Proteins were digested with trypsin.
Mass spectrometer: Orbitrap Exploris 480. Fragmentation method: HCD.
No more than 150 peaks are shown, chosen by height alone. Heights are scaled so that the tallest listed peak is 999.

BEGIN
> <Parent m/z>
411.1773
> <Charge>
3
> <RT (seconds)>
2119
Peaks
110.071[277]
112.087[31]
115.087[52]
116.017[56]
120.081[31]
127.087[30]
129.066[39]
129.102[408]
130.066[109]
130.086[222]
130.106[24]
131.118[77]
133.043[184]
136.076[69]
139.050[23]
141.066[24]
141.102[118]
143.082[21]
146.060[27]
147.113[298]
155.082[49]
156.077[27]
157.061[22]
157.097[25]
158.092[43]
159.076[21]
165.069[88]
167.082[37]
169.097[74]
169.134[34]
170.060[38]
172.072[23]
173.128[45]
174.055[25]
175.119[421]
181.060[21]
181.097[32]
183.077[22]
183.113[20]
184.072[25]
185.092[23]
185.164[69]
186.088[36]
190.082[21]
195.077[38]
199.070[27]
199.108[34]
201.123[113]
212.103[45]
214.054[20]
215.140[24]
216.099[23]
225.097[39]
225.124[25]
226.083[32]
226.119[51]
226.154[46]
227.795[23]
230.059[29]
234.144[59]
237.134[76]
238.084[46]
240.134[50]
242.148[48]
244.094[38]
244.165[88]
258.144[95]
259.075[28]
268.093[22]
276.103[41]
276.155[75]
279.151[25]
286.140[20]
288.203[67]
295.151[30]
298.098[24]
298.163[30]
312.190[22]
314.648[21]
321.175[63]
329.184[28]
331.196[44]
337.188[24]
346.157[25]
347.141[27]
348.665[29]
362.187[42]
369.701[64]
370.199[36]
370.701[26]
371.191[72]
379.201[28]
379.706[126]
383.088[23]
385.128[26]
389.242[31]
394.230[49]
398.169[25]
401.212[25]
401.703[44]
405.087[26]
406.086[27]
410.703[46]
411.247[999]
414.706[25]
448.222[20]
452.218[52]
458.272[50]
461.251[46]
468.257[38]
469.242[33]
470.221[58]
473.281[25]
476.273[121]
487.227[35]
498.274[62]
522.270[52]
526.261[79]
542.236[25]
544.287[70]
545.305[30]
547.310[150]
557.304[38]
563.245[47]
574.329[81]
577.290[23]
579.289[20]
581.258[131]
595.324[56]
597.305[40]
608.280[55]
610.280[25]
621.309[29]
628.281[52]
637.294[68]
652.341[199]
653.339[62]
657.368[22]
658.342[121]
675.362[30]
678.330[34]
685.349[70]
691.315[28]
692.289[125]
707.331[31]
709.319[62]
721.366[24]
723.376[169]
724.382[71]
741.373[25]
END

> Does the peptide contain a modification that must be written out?
Yes. What should be reported: carbamidomethylation on C1 and carbamidomethylation on C6.

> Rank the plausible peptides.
{"C(+57.02)NESLC(+57.02)HSPK": "firm"}

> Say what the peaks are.
147.113 (y1); 244.165 (y2); 331.196 (y3); 468.257 (y4); 628.281 (y5); 314.648 (y5^2); 741.373 (y6); 371.191 (y6^2); 414.706 (y7^2); 129.102 (y1-H2O); 130.086 (y1-NH3); 226.154 (y2-H2O); 157.097 (y3-H2O^2); 226.119 (y4-NH3^2); 610.280 (y5-H2O); 362.187 (y6-H2O^2); 470.221 (y8-H2O^2); 133.043 (a1); 110.071 (Imm-H); 130.106 (y1-H2O M+1)
Apparently also in the isolation window: M(+15.99)QASIEK (2+), giving 276.103 (b2); 276.155 (y2); 347.141 (b3); 476.273 (y4); 547.310 (y5); 675.362 (y6)